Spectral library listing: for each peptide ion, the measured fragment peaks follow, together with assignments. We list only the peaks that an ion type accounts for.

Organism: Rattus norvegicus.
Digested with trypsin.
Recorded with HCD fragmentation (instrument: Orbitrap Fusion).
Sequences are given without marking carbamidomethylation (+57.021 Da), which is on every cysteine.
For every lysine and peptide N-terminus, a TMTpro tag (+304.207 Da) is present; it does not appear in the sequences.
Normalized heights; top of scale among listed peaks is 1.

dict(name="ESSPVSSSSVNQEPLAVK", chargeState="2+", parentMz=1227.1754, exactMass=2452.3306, peaks=[(451.320, 1.00, "y1"), (831.562, 0.67, "y5"), (608.321, 0.48, "b3"), (434.257, 0.44, "b1"), (621.426, 0.38, "y3"), (550.388, 0.36, "y2"), (521.289, 0.21, "b2"), (804.442, 0.20, "b5"), (305.215, 0.20, "intact tag"), (282.182, 0.19, "int PLA"), (580.326, 0.14, "a3"), (590.311, 0.12, "b3-H2O"), (776.447, 0.11, "a5"), (406.262, 0.09, "a1"), (891.476, 0.08, "b6"), (211.145, 0.08, "int PL"), (1251.636, 0.06, "b10"), (372.151, 0.06, "int NQE"), (978.509, 0.06, "b7"), (1202.709, 0.06, "y8"), (960.604, 0.05, "y6"), (1152.567, 0.05, "b9"), (734.507, 0.05, "y4")])
Probability: 0.99

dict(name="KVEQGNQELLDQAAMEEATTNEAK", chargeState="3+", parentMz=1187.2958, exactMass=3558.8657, peaks=[(761.429, 1.00, "b8 2+"), (817.971, 0.81, "b9 2+"), (932.026, 0.64, "b11 2+"), (451.320, 0.50, "y1"), (1031.574, 0.37, "b13 2+"), (522.357, 0.36, "y2"), (696.907, 0.31, "b7 2+"), (996.056, 0.25, "b12 2+"), (866.489, 0.23, "y5"), (874.513, 0.23, "b10 2+"), (765.442, 0.22, "y4"), (1067.093, 0.19, "b14 2+"), (967.536, 0.19, "y6"), (1038.574, 0.19, "y7"), (747.432, 0.17, "y4-H2O"), (651.400, 0.16, "y3"), (632.878, 0.16, "b6 2+"), (737.517, 0.15, "b1"), (923.515, 0.15, "b11-NH3 2+"), (305.215, 0.11, "intact tag"), (1167.617, 0.11, "y8"), (1093.685, 0.10, "b4"), (752.915, 0.09, "b8-NH3 2+"), (547.346, 0.08, "b4 2+"), (965.626, 0.08, "b3"), (809.459, 0.08, "b9-NH3 2+"), (836.585, 0.08, "b2"), (1498.736, 0.07, "y11"), (1296.659, 0.07, "y9"), (987.546, 0.06, "b12-NH3 2+"), (633.388, 0.06, "y3-H2O"), (923.021, 0.05, "b11-H2O 2+"), (483.318, 0.05, "b3 2+"), (1022.568, 0.05, "b13-H2O 2+"), (315.130, 0.05, "int EQG"), (865.999, 0.05, "b10-NH3 2+"), (752.422, 0.05, "b8-H2O 2+"), (1264.742, 0.04, "b6"), (1427.705, 0.04, "y10"), (1197.131, 0.04, "b16 2+"), (1058.581, 0.04, "b14-NH3 2+"), (848.480, 0.04, "y5-H2O"), (461.171, 0.03, "int AMEE")])
Probability: 0.99

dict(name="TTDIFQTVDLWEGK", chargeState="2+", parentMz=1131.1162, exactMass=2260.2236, peaks=[(622.337, 1.00, "b3"), (451.320, 0.85, "y1"), (305.214, 0.58, "intact tag"), (508.341, 0.50, "y2"), (406.262, 0.38, "b1"), (882.488, 0.37, "b5"), (637.384, 0.29, "y3"), (1325.690, 0.29, "b9"), (823.462, 0.27, "y4"), (735.420, 0.26, "b4"), (936.547, 0.21, "y5"), (854.495, 0.20, "a5"), (1010.548, 0.18, "b6"), (1051.577, 0.17, "y6"), (120.081, 0.13, "imm F"), (1150.640, 0.13, "y7"), (707.426, 0.13, "a4"), (619.372, 0.11, "y3-H2O"), (159.092, 0.11, "imm W"), (620.357, 0.10, "y3-NH3"), (507.312, 0.09, "b2"), (1111.596, 0.09, "b7"), (230.113, 0.08, "int QT")])
Probability: 0.99